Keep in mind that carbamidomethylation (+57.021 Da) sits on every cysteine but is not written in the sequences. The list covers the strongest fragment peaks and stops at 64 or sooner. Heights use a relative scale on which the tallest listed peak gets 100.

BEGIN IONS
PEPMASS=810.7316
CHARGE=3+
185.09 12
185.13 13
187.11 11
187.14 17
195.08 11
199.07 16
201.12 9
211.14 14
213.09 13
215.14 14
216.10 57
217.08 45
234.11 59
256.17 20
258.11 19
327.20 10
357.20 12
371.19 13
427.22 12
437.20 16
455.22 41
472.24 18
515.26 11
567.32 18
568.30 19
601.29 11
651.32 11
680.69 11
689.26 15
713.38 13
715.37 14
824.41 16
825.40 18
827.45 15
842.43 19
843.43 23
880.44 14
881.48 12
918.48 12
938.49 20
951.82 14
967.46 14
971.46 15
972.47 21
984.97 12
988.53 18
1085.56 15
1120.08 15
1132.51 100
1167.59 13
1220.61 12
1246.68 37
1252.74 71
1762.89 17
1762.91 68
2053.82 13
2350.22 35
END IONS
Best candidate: QETLLQELETICEGARDPINT
How sure: good, 90%
Calculated mass: 2429.1744 Da; Share of listed intensity explained: 53%; Bonds covered: 9 of 20; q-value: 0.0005; Observed mass: 2429.173 Da; Residues whose order the peaks leave open: Q1-E2, T3-L4, L5-Q6, L8-I11, G14-A15, R16-I19, N20-T21
Annotated peaks: y2 +NT at 234.11 | y6 at 715.37 | y8 +GA at 843.43 | y9 +E at 972.47 | y10 +C at 1132.51 | b2 +QE at 258.11 | b4 +TL at 472.24 | b6 +LQ at 713.38 | b7 +E at 842.43 | y2-H2O at 216.10 | y2-NH3 at 217.08 | y17-NH3^2+ at 971.46 | b4-NH3 at 455.22 | b5-H2O at 567.32 | b5-NH3 at 568.30 | b7-H2O at 824.41 | b7-NH3 at 825.40 | b8-NH3 at 938.49 | b10-H2O at 1167.59 | b17-H2O^2+ at 984.97 | internal DP-CO at 185.09 | internal TL-CO at 187.14 | internal PI at 211.14 | internal DP at 213.09 | internal TL at 215.14 | internal LQE at 371.19

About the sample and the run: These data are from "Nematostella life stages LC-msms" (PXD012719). Material from Nematostella vectensis was analysed. Digestion enzyme: trypsin. MS instrument: Q Exactive. These are deconvoluted peaks, so an ion of higher charge, the precursor included, can appear at its 1+ m/z.